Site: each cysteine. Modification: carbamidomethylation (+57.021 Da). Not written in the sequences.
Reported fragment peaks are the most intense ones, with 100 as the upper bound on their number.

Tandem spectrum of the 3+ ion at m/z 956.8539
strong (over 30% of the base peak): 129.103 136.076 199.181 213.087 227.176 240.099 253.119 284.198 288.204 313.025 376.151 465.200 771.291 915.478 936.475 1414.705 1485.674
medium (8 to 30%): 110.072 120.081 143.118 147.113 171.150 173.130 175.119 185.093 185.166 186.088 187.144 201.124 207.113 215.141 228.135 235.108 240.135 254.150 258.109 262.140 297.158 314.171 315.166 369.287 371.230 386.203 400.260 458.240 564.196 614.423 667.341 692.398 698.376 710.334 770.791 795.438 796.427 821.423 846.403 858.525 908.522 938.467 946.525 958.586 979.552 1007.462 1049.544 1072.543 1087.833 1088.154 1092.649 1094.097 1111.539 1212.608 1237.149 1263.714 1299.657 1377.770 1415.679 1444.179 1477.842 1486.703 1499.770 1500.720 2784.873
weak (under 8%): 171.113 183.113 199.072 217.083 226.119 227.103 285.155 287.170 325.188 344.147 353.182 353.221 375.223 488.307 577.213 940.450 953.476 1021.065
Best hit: IIGINGDFFANMVVDAVLAIKYTDIR [90%]
Molecular formula: C132H210N32O37S | Calculated mass: 2867.5255 Da | Bond coverage: 11 of 25 | Protein's organism: Homo sapiens | Measured neutral mass: 2867.540 Da | Residues the ladder does not order: I4-F9, A10-V14, D15-V17, Y22-D24
Fragment matches:
mz,ion
120.081,Imm-F
136.076,Imm-Y
175.119,y1
199.181,a2
227.176,b2
284.198,b3
285.155,int(GIN)
288.204,y2
314.171,int(VVD)
386.203,y3-NH3
667.341,y5
795.438,y6
908.522,y7
946.525,y17 2+
979.552,y8
1092.649,y9
1377.770,y12

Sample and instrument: The sample analysed here came from Homo sapiens. Peptides were generated by digestion with trypsin. Fragmentation was carried out by HCD.